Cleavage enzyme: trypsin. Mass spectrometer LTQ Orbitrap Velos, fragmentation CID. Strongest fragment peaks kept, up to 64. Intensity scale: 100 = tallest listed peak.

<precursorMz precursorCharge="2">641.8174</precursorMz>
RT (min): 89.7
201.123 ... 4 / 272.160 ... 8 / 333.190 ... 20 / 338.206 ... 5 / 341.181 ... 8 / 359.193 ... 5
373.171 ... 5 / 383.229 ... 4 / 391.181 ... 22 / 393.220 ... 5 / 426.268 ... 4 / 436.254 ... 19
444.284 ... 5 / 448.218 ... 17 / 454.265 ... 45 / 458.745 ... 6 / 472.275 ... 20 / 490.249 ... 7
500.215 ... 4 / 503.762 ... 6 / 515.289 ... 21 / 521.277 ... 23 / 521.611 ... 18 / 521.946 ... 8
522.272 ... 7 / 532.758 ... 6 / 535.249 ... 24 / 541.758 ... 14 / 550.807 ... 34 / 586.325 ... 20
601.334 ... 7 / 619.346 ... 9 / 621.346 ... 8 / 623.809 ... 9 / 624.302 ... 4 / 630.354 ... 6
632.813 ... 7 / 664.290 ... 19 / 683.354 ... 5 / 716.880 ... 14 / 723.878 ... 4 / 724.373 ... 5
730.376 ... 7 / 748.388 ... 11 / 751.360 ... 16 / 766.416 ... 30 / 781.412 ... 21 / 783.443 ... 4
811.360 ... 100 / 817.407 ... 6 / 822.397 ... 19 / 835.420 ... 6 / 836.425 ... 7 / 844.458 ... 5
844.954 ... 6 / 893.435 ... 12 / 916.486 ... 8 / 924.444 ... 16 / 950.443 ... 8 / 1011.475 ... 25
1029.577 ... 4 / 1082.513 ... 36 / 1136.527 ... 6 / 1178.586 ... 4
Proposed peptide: SLASIFESDWK
Reliability: near certain, 99%
Modifications: none
Mass error: -3.0 ppm
Share of listed intensity explained: 51%
Neutral mass: 1281.620 Da
Order not shown by the fragments: S1-L2
Annotation:
* 201.123 = b2
* 272.160 = b3
* 333.190 = y2
* 341.181 = b4-H2O
* 359.193 = b4
* 448.218 = y3
* 454.265 = b5-H2O
* 472.275 = b5
* 532.758 = y9-H2O++
* 535.249 = y4
* 541.758 = y9++
* 601.334 = b6-H2O
* 619.346 = b6
* 632.813 = prec-H2O++
* 664.290 = y5
* 730.376 = b7-H2O
* 748.388 = b7
* 811.360 = y6
* 817.407 = b8-H2O
* 835.420 = b8
* 924.444 = y7
* 950.443 = b9
* 1011.475 = y8
* 1082.513 = y9
* 1136.527 = b10